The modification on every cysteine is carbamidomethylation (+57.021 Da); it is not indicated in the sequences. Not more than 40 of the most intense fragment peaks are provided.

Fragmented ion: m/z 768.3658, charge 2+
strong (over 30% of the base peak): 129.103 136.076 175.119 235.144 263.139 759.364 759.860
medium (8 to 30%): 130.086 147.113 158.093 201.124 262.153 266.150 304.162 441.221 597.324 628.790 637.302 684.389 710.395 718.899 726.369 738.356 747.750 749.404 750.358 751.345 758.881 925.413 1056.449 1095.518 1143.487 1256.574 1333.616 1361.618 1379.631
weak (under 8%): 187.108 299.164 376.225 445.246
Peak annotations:
ion	m/z
immonium Y	136.08
y1-NH3	158.09
y1	175.12
LS internal	201.12
a2	235.14
b2	263.14
y2	304.16
b3	376.23
y3	441.22
b4-H2O	445.25
y4	597.32
y10-NH3(2+)	628.79
y10(2+)	637.30
y5	726.37
p-H2O(2+)	759.36
p-NH3(2+)	759.86
y7-NH3	925.41
y8-NH3	1056.45
b9	1095.52
y9-NH3	1143.49
y10-NH3	1256.57
a11	1333.62
b11	1361.62
Possible sequences: {"YVLSMSEERHER": "99%"}
PTMs: none
Chemical formula: C64H102N20O22S
Intensity explained: 72%
Backbone bonds with an ion: 7 of 11
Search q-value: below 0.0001
Protein's organism: Homo sapiens

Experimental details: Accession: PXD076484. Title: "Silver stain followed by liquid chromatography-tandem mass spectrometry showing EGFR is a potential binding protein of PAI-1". Sample from Homo sapiens. Sample conditions: strain: Panc-1; material: pancreatic ductal adenocarcinoma cells; treatment: pull-down with bait Flag-PAI-1; extract: anti-Flag immunoprecipitate. Digestion protease: trypsin. Acquisition details: instrument Q Exactive Plus, fragmentation HCD.